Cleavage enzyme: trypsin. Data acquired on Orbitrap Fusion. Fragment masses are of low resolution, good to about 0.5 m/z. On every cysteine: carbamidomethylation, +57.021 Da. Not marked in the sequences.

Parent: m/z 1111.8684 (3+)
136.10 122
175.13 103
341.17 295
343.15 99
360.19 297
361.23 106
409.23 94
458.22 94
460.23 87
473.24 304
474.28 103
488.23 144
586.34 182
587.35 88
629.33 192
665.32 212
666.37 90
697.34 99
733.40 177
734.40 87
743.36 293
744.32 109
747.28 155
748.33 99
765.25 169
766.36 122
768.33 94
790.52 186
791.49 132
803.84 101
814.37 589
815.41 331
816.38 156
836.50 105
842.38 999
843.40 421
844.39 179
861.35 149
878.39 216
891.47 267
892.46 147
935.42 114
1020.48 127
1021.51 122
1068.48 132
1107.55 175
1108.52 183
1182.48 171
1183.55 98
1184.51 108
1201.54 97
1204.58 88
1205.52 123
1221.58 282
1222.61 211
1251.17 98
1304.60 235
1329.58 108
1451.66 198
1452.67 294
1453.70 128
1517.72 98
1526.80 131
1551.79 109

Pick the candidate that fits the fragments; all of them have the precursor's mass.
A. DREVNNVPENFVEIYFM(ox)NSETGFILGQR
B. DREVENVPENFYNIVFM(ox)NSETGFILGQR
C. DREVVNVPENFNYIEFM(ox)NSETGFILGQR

Pick B, DREVENVPENFYNIVFM(ox)NSETGFILGQR.

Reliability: almost certain
Annotation: 136.10 Imm-Y, 175.13 y1, 343.15 y3-NH3, 360.19 y3, 361.23 y3 M+1, 473.24 y4, 474.28 y4 M+1, 586.34 y5, 587.35 y5 M+1, 629.33 b5, 665.32 b11^2+, 733.40 y6, 734.40 y6 M+1, 743.36 b6, 744.32 b6 M+1, 747.28 b12^2+, 790.52 y7, 803.84 b13^2+, 814.37 a7, 842.38 b7, 843.40 b7 M+1, 891.47 y8, 892.46 y8 M+1, 1020.48 y9, 1068.48 b9, 1107.55 y10, 1182.48 b10, 1183.55 b10 M+1, 1204.58 y11-NH3, 1221.58 y11, 1222.61 y11 M+1, 1329.58 b11